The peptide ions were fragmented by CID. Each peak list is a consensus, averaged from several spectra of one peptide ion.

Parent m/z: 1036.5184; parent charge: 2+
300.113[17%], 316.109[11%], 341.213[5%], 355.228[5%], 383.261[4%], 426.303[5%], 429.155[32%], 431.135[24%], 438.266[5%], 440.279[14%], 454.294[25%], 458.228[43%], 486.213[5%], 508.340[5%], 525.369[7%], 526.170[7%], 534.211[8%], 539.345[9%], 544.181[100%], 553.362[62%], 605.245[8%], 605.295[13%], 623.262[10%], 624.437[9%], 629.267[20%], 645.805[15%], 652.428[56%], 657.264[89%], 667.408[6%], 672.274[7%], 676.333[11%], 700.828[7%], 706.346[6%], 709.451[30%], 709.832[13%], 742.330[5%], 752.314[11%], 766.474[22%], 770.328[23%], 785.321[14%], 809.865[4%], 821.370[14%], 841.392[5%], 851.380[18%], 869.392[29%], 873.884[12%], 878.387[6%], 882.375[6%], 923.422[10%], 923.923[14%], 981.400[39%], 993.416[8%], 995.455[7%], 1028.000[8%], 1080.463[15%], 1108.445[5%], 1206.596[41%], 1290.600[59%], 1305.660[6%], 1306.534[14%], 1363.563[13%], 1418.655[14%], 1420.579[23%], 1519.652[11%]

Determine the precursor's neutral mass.
By the relation M = (m/z − 1.00728) × 2, M is 2071.022 Da.

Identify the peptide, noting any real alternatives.
LLVGAVVGGPTDDSDAFPDAR (high)

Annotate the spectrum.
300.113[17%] none, 316.109[11%] none, 341.213[5%] int LVGA, 355.228[5%] none, 383.261[4%] b(4), 426.303[5%] a(5), 429.155[32%] int PTDD, 431.135[24%] none, 438.266[5%] none, 440.279[14%] none, 454.294[25%] b(5), 458.228[43%] y(4), 486.213[5%] none, 508.340[5%] none, 525.369[7%] a(6), 526.170[7%] none, 534.211[8%] none, 539.345[9%] none, 544.181[100%] none, 553.362[62%] b(6), 605.245[8%] y(11)^2, 605.295[13%] y(5), 623.262[10%] none, 624.437[9%] a(7), 629.267[20%] none, 645.805[15%] none, 652.428[56%] b(7), 657.264[89%] none, 667.408[6%] none, 672.274[7%] none, 676.333[11%] y(6), 700.828[7%] none, 706.346[6%] none, 709.451[30%] b(8), 709.832[13%] none, 742.330[5%] none, 752.314[11%] none, 766.474[22%] b(9), 770.328[23%] none, 785.321[14%] none, 809.865[4%] y(16)^2, 821.370[14%] none, 841.392[5%] none, 851.380[18%] none, 869.392[29%] none, 873.884[12%] y(18)^2, 878.387[6%] y(8), 882.375[6%] none, 923.422[10%] y(19)^2, 923.923[14%] y(19)^2 iso1, 981.400[39%] none, 993.416[8%] y(9), 995.455[7%] none, 1028.000[8%] precursor-NH3^2, 1080.463[15%] none, 1108.445[5%] y(10), 1206.596[41%] none, 1290.600[59%] none, 1305.660[6%] none, 1306.534[14%] y(12), 1363.563[13%] y(13), 1418.655[14%] none, 1420.579[23%] y(14), 1519.652[11%] y(15)

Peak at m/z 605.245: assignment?
It is y(11)^2 at m/z 605.245: the last 11 residues (TDDSDAFPDAR), charge 2+.

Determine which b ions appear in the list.
b4, b5, b6, b7, b8 and b9.

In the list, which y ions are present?
y4, y5, y6, y8, y9, y10, y11, y12, y13, y14, y15, y16, y18 and y19.